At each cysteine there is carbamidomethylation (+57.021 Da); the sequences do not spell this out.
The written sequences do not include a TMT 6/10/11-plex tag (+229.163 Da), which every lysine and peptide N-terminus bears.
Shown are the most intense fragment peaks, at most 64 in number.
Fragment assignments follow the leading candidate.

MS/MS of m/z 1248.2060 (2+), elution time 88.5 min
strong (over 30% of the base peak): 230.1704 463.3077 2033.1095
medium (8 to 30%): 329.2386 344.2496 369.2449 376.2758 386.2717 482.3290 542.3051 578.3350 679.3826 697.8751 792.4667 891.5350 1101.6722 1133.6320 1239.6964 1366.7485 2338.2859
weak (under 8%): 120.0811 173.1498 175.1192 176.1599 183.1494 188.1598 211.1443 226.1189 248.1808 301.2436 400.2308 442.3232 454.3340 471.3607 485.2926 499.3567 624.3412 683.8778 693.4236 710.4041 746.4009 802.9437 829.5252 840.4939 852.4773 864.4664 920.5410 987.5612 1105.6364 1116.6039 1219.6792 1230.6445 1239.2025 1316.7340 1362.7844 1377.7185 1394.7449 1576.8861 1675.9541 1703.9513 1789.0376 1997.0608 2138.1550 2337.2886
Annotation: 120.0811 imm. F, 183.1494 internal-LP-CO, 211.1443 internal-LP, 230.1704 whole tag, 376.2758 y1, 386.2717 b1, 463.3077 y2, 471.3607 a2, 482.3290 b2-NH3, 499.3567 b2, 578.3350 y3, 624.3412 b8++, 679.3826 y4, 693.4236 b4-NH3, 697.8751 b9++, 746.4009 b10++, 792.4667 y5, 802.9437 b11++, 840.4939 b5-NH3, 852.4773 b12++, 891.5350 y6, 987.5612 b6-NH3, 1101.6722 y8, 1105.6364 a7, 1116.6039 b7-NH3, 1133.6320 b7, 1230.6445 b8-NH3, 1239.2025 prec-H2O++, 1239.6964 prec-NH3++, 1362.7844 y10, 1366.7485 a9, 1377.7185 b9-NH3, 1394.7449 b9, 1675.9541 a12, 1703.9513 b12, 1997.0608 y15, 2033.1095 b15
Proposed peptide: RLPNFFENFPIVLTDSK
Match confidence: near certain, 99%
Lower-ranked matches: -
Modified residues: only the fixed ones
Precursor mass error: -0.6 ppm
Cleavages seen: 12 of 16
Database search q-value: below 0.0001
Protein's organism: Synechococcus elongatus
Neutral mass: 2494.397 Da
Order not shown by the fragments: P3-E7

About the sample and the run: Sample: Synechococcus elongatus PCC 7942 = FACHB-805. Sample conditions: strain: PCC 7942. Digestion enzyme: trypsin. Run on Q Exactive HF.